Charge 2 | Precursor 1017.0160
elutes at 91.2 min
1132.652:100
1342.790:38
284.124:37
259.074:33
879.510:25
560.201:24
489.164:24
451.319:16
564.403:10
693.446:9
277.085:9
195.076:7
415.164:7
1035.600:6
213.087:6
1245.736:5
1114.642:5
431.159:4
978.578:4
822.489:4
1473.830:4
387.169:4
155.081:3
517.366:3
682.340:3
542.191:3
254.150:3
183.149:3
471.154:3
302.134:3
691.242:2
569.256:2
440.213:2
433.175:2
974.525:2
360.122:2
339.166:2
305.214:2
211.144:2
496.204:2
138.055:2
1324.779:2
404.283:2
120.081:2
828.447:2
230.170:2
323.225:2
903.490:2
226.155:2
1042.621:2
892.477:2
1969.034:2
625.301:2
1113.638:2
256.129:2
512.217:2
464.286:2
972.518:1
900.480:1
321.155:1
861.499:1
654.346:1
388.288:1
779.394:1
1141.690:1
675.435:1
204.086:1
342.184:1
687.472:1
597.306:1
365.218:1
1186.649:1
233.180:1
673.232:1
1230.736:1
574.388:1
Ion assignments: {"1132.652": "y8+", "1342.790": "y10+", "284.124": "int. PDA", "259.074": "b2-H2O+", "879.510": "y5+", "560.201": "b5+", "489.164": "b4+", "451.319": "y1+", "564.403": "y2+", "693.446": "y3+", "277.085": "b2+", "415.164": "int. PDAM", "1035.600": "y7+", "213.087": "b2-CH4SO+", "1245.736": "y9+", "1114.642": "y8-H2O+", "431.159": "int. M[Oxidation]PDA", "978.578": "y6+", "822.489": "y4+", "1473.830": "y11+", "155.081": "int. PG", "542.191": "b5-H2O+", "254.150": "int. PGV", "183.149": "int. PL-CO", "471.154": "b4-H2O+", "691.242": "b6+", "569.256": "int. PGVGEE", "440.213": "int. PGVGE", "360.122": "int. M[Oxidation]PD", "305.214": "intact tag", "211.144": "int. PL", "496.204": "b5-CH4SO+", "1324.779": "y10-H2O+", "625.301": "int. PDAMPL", "512.217": "int. PDAMP", "464.286": "int. PLPGV", "861.499": "y5-H2O+", "675.435": "y3-H2O+", "342.184": "int. MPL", "365.218": "int. PLPG", "673.232": "b6-H2O+"}
Candidate sequences: {"[Acetyl]-SM[Oxidation]PDAMPLPGVGEELK[TMTpro]": "99%"}
Modifications: acetylation on the N-terminus, oxidation on M2 and a TMTpro tag on K16
Calculated mass: 2032.0182 Da
Share of listed intensity explained: 86%
Protein: Adenosylhomocysteinase-like 1 (Ahcyl1, A0A8L2UQN5)
Location: 2-17
Organism: Rattus norvegicus
Order not fixed by the main ion series: S1-M2, P3-D4

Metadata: Species of origin: Rattus norvegicus. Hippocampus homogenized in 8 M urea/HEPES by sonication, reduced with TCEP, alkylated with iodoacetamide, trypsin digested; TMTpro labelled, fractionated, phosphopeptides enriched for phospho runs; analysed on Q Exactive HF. Sample details: material: hippocampus; time: aged (70 weeks old at start); tmt mix: ethanol gavage and water gavage rats; fraction: 16. Digestion of the proteins employed trypsin. Instrument for these spectra: Q Exactive HF.